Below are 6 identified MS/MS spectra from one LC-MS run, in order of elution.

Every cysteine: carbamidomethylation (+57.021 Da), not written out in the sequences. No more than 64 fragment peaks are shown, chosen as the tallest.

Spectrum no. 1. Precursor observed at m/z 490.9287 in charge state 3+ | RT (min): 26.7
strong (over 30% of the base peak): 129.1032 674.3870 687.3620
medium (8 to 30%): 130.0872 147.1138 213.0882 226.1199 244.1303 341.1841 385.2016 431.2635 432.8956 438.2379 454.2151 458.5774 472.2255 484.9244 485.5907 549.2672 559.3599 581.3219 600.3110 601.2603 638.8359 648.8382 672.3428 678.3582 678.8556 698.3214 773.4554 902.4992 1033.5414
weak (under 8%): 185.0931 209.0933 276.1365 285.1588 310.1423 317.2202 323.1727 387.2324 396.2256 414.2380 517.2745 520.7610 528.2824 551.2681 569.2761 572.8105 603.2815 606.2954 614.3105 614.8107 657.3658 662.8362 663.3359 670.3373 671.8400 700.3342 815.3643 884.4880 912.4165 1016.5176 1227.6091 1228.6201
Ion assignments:
ion	m/z
y12^2	687.36
y1-H2O	129.10
y6	674.39
y10^2	581.32
y12^3	458.58
y5	559.36
y1	147.11
y8	902.50
y9	1033.54
y11^2	638.84
y7	773.46
y12-NH3^2	678.86
y1-NH3	130.09
y4	431.26
y12-H2O^2	678.36
internal PDKM	472.23
internal PDK	341.18
internal DK	244.13
p-H2O^3	484.92
internal PD	213.09
b4	438.24
b6	698.32
b12^2 M+1	663.34
y7^2	387.23
y3	317.22
internal PDKMEV	700.33
b11^2	606.30
internal PD-CO	185.09
b3	310.14
b12^2	662.84
b8	912.42
b5	569.28
y6-NH3	657.37
b9^2	520.76
y10-NH3^2	572.81
y8-H2O	884.49
y9^2	517.27
internal NGL	285.16
b5-H2O^2	276.14
y9-NH3	1016.52
y4-NH3	414.24
b5-H2O	551.27
Top candidate: PPDKMEVDKNGLK
Chance of being right: 0.99

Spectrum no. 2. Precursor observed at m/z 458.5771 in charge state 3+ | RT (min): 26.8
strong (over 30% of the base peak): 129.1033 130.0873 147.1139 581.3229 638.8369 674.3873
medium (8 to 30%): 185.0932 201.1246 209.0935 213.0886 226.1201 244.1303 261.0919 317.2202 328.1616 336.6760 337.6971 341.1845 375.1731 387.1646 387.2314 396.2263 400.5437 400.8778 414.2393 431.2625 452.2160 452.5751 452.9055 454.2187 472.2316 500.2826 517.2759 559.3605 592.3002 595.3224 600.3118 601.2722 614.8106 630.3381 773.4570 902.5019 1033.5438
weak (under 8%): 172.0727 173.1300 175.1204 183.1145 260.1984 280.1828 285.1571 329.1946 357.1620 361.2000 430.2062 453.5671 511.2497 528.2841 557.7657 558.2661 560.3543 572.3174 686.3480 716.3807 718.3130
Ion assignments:
ion	m/z
y1-H2O	129.10
y11^2	638.84
y6	674.39
y10^2	581.32
y1-NH3	130.09
y1	147.11
y4	431.26
y5	559.36
y9	1033.54
y8	902.50
internal DK	244.13
b2	213.09
a2	185.09
y7	773.46
p-NH3^3	452.91
p-H2O^3	452.58
y3	317.22
b3	341.18
b5	601.27
y4-NH3	414.24
y7^2	387.23
y6^2	337.70
b4-H2O	454.22
internal DKM	375.17
y9^2	517.28
internal ME	261.09
y5^2	280.18
internal NG	172.07
internal NGL	285.16
y2	260.20
b10^2	557.77
y10-H2O^2	572.32
Top candidate: PDKMEVDKNGLK
Chance of being right: 0.99

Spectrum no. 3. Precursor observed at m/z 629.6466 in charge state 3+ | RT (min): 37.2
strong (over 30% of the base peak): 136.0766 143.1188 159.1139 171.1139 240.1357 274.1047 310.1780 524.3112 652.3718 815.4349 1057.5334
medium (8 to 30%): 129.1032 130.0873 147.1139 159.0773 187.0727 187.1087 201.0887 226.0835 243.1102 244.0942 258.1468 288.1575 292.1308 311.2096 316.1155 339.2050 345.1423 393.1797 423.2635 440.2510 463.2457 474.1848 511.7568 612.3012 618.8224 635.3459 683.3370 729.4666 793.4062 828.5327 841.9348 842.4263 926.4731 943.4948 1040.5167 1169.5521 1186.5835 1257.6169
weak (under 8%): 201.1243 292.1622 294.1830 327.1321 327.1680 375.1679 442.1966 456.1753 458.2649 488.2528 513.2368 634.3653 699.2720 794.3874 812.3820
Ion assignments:
ion	m/z
a2	143.12
y6	815.43
y2	310.18
y4	524.31
imm Y	136.08
b3-H2O	240.14
y5	652.37
b2	171.11
internal SV-CO	159.11
internal TGD	274.10
y8	1057.53
y1	147.11
b3	258.15
y3	423.26
y1-NH3	130.09
b4-H2O	339.21
internal SV	187.11
y5-NH3	635.35
y7-NH3	926.47
internal TGDA	345.14
y7	943.49
internal TG	159.08
y1-H2O	129.10
y9	1186.58
b8-H2O	683.34
internal DAE	316.12
internal EN-H2O	226.08
internal QY	292.13
y8-NH3	1040.52
internal DA	187.07
internal EN	244.09
internal NQ	243.11
internal AE	201.09
b7-H2O	612.30
internal SVT	288.16
b5-H2O	440.25
y7-H2O^2	463.25
y10	1257.62
y9-NH3	1169.55
internal YQT	393.18
internal YQT-H2O	375.17
internal LS	201.12
b9-H2O	812.38
y5-H2O	634.37
b5	458.26
Top candidate: GLSVTGDAENQYQTLYK
Chance of being right: 0.99

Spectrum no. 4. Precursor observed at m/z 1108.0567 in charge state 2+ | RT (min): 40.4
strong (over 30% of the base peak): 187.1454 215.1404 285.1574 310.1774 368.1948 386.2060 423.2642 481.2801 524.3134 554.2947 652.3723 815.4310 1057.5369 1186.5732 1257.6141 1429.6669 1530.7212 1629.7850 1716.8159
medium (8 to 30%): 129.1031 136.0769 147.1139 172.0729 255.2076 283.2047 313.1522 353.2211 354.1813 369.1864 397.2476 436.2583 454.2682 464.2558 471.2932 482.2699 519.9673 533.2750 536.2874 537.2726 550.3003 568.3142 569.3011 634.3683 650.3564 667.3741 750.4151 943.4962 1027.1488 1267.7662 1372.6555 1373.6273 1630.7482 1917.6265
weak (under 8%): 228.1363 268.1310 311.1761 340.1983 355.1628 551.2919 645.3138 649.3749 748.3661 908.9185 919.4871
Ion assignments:
ion	m/z
y13	1530.72
y12	1429.67
a2	187.15
y4	524.31
internal LNG	285.16
b4	386.21
y10	1257.61
y15	1716.82
y2	310.18
y6	815.43
b2	215.14
y8	1057.54
b4-H2O	368.19
b5-H2O	481.28
y5	652.37
y9	1186.57
y14	1629.79
y3	423.26
y11	1372.66
internal NG	172.07
b5-NH3	482.27
y1	147.11
y7	943.50
imm Y	136.08
b6-H2O	568.31
b6-NH3	569.30
y5-H2O	634.37
b7-H2O	667.37
y1-H2O	129.10
b3-H2O	311.18
internal LN	228.14
Top candidate: TLNGLSVTGDAENQYQTLYK
Chance of being right: 0.99

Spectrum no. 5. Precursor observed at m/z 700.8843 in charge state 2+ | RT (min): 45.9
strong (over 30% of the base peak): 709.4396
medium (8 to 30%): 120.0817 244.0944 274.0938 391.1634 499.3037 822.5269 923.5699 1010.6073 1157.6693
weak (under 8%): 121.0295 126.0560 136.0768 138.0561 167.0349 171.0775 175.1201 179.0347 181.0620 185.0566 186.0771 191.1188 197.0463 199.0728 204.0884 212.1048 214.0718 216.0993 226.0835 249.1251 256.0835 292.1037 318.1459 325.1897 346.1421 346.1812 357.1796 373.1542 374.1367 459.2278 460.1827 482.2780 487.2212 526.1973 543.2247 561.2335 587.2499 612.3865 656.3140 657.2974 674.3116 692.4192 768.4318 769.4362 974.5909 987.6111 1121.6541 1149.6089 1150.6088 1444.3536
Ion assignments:
ion	m/z
y6	709.44
y9	1010.61
b2	244.09
b3	391.16
y7	822.53
y10	1157.67
y8	923.57
y4	499.30
imm F	120.08
y4-NH3	482.28
a2	216.10
b2-H2O	226.08
y1	175.12
b3-NH3	374.14
y5	612.39
b5-H2O	561.23
y6-NH3	692.42
internal LPN	325.19
internal PN	212.10
b3-H2O	373.15
b4-H2O	460.18
Top candidate: NEFSTLPLPNLR
Chance of being right: 0.99

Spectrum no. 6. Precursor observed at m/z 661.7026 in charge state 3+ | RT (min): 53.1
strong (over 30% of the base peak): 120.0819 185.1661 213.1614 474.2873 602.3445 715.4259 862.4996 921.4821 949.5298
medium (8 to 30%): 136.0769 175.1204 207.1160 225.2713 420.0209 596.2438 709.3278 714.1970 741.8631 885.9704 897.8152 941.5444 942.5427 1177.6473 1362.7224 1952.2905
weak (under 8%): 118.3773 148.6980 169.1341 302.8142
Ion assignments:
ion	m/z
y4	602.34
a2	185.17
y5	715.43
y7	949.53
y6	862.50
b2	213.16
y3	474.29
imm F	120.08
b9	921.48
y15^2	885.97
y1	175.12
y11	1362.72
y9	1177.65
Top candidate: IVLTGHNADLSFLQWIR
Chance of being right: 0.99

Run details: Organism: Homo sapiens. The fragmentation method was HCD.